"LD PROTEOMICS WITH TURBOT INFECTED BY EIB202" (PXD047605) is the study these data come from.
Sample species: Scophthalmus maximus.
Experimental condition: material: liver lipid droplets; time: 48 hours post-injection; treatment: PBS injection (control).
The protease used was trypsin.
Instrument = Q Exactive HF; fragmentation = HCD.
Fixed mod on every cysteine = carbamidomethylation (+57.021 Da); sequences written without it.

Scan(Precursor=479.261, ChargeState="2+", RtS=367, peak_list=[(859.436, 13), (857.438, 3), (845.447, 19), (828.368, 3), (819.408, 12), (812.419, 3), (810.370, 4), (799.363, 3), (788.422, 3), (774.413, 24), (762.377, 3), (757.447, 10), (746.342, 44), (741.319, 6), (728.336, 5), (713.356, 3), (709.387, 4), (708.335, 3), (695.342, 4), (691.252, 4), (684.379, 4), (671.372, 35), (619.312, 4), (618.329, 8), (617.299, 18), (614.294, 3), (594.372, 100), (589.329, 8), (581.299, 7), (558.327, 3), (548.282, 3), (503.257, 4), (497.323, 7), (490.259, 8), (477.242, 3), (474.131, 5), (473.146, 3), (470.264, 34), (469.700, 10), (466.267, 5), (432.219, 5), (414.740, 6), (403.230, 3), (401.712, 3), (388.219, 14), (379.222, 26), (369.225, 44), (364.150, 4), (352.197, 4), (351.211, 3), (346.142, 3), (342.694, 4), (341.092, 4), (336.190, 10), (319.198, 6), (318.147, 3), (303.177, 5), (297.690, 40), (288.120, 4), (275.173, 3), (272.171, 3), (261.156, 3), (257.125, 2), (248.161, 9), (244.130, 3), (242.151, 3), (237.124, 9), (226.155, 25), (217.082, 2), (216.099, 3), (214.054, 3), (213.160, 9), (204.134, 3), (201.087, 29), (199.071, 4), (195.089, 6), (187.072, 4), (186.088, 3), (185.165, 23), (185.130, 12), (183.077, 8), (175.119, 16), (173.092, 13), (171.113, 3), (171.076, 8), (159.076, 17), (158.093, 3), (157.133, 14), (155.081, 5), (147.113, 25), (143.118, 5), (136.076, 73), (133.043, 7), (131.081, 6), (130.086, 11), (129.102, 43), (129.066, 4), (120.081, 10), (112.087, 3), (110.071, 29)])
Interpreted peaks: 175.119: y1 +R, 272.171: y2 +P, 369.225: y3 +P, 497.323: y4 +K, 594.372: y5 +P, 297.690: y5++, 379.222: y6++ +Y, 414.740: y7++ +A, 201.087: b2 +EA, 364.150: b3 +Y, 158.093: y1-NH3, 352.197: y3-NH3, 183.077: b2-H2O, 346.142: b3-H2O, 173.092: a2, 112.087: immonium R-NH3, 136.076: immonium Y
Best match: EAYPKPPR 0.99
Modifications: none | Elemental formula: C44H68N12O12 | Matched intensity: 35% | Backbone bonds with an ion: 7 of 7 | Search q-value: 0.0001 | From protein: NADH dehydrogenase [ubiquinone] 1 beta subcomplex subunit 10 (NDUFB10, A0A2U9CSA9) | Location: 8-15 | Species: Scophthalmus maximus | Measured neutral mass: 956.507 Da | Stretches of unproven order: none
Likely co-fragmented peptide: VLENAEGAR [z=2] - 213.160: b2, 303.177: y3, 432.219: y4, 503.257: y5, 617.299: y6, 746.342: y7